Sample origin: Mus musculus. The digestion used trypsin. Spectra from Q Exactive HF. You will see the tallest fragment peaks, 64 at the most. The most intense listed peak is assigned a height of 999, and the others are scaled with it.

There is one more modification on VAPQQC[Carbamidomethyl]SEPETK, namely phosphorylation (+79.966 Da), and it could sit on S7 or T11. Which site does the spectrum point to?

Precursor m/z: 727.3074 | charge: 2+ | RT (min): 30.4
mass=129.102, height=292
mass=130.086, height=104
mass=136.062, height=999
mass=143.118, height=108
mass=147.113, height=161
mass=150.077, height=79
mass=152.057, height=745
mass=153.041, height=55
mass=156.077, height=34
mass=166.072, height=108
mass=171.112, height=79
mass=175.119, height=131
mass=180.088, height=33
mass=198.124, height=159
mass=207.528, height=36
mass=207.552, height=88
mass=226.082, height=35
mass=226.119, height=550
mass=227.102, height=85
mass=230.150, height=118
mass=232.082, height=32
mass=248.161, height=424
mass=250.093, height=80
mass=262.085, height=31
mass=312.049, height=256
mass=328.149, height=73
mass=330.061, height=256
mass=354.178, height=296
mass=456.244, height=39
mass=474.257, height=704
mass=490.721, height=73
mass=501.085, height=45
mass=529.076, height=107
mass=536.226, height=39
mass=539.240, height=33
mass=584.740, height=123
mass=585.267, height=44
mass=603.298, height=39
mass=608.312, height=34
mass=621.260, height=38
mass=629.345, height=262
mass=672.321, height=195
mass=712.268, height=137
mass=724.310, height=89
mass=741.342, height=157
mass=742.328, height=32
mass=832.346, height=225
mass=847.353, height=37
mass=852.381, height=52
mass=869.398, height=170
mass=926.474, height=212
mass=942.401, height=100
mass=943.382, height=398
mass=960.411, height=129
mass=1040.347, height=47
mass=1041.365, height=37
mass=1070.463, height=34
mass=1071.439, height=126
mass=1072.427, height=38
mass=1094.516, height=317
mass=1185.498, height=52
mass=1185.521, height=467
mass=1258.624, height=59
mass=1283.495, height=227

Position of the modification: S7. Written out: VAPQQC[Carbamidomethyl]S[Phospho]EPETK. S7 fits y2+ at 248.161, y4+ at 474.257 and y5+ at 603.298; the alternative, T11, fails to.

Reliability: firm
Peak labels:
m/z 474.257: y4+
m/z 1185.521: y10-H3PO4+
m/z 248.161: y2+
m/z 354.178: PQQ internal
m/z 129.102: y1-H2O+
m/z 1283.495: y10+
m/z 832.346: y7-H3PO4+
m/z 672.321: y6-H3PO4+
m/z 147.113: y1+
m/z 960.411: y8-H3PO4+
m/z 230.150: y2-H2O+
m/z 143.118: a2+
m/z 130.086: y1-NH3+
m/z 171.112: b2+
m/z 328.149: PET internal
m/z 603.298: y5+
m/z 456.244: y4-H2O+
m/z 1041.365: y8-NH3+